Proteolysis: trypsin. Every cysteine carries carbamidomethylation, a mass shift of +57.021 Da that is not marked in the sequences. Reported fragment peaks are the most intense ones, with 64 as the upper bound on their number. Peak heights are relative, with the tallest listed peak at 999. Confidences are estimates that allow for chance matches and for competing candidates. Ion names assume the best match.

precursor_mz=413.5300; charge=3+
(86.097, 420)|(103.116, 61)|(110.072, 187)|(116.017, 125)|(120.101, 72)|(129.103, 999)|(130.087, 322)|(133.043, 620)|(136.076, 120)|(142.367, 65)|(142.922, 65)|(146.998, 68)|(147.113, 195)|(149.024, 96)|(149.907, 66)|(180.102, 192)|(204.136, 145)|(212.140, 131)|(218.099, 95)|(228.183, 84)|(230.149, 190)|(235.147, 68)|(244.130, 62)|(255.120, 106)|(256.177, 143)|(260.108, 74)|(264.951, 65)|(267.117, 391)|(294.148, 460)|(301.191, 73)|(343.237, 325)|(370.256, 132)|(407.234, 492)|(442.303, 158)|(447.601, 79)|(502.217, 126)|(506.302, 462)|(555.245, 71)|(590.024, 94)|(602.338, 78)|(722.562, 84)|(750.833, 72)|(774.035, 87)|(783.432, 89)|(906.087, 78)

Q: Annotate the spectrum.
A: y1 = 147.113; y2 = 294.148; y3 = 407.234; y4 = 506.302; b2 = 244.130; b4 = 502.217; y1-H2O = 129.103; y1-NH3 = 130.087; y2-CH4SO = 230.149; y3-CH4SO = 343.237; y4-CH4SO = 442.303; y5-CH4SO = 602.338; b5-H2O = 555.245; immonium L/I = 86.097; immonium C(cam) = 133.043

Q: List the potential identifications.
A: DKEEACVLM[Oxidation]K
Confidence: near certain, 99%

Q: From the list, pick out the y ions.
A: y1, y2, y3 and y4.

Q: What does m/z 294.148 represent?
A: The peak at m/z 294.148 is y2: the last 2 residues (MK), charge 1+.